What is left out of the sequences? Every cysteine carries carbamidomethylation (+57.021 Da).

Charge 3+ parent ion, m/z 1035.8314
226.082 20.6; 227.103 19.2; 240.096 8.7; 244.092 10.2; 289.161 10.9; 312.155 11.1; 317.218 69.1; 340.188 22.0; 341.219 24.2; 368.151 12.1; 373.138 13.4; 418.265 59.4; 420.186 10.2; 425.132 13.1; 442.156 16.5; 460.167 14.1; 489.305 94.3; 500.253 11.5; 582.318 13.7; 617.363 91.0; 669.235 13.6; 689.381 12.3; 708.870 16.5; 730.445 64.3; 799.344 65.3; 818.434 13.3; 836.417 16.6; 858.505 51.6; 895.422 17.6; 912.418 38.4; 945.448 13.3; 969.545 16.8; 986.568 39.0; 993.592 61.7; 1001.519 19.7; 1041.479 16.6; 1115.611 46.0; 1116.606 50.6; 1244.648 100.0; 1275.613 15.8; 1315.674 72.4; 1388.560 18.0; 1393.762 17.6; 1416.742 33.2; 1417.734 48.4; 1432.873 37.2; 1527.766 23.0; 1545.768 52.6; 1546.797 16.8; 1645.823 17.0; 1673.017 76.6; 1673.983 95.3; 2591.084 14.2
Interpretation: ENESPEILEGSQ[Deamidated]FVETAEEQQLQATLGK
Probability: 0.50
Close rivals: ENESPEILEGSQFVETAEEQQLQATLGK via the M+1 peak (prob. 0.45)
From protein: Glutamate-rich protein 5 (ERICH5, Q6P6B1)
Residues: 224-251
Matched peaks, assuming the first:
1244.648  y11+
489.305  y5+
617.363  y6+
1315.674  y12+
317.218  y3+
799.344  b7+
730.445  y7+
418.265  y4+
1545.768  y14+
858.505  y8+
1116.606  y10+ M+1
1417.734  y13+ M+1
1115.611  y10+
986.568  y9+
912.418  b8+
1416.742  y13+
1527.766  y14-H2O+
340.188  internal-PEI
226.082  b2-H2O+
227.103  internal-PE
969.545  y9-NH3+
1041.479  b9+
708.870  y13++
442.156  b4-H2O+
460.167  b4+
669.235  b6-NH3+
373.138  b3+
244.092  b2+

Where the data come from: The sample was taken from Homo sapiens. Recorded for this sample: run type: fraction series; strain: Hep3B; material: cells; health: hepatocellular carcinoma; method: Q Exactive, data-dependent LC-MS/MS; fraction: fraction 22. Fragmentation used: HCD.